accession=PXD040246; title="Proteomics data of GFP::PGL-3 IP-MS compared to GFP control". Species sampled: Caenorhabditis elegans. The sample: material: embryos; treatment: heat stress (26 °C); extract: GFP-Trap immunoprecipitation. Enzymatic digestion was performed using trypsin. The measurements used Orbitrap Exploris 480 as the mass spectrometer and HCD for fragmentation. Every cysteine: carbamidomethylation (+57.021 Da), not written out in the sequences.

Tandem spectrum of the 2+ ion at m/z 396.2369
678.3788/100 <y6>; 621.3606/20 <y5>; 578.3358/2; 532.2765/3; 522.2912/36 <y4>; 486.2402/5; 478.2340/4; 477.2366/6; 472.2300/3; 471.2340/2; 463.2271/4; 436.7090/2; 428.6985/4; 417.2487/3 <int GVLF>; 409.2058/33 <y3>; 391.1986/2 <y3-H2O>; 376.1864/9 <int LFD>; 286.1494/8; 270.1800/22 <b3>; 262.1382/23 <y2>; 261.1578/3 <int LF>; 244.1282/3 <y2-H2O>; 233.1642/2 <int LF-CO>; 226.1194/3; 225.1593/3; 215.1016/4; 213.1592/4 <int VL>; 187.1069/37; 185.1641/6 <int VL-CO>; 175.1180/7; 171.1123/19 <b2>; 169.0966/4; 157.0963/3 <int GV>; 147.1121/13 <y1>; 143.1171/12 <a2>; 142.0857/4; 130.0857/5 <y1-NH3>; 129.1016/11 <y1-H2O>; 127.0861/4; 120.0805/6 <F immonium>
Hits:
- IGVLFDK 0.99
Mods: none
Chemical formula: C38H62N8O10
Calculated mass: 790.4589 Da
Explained intensity: 76%
Bonds covered: 6 of 6
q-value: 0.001
Organism: Caenorhabditis elegans
Neutral mass: 790.459 Da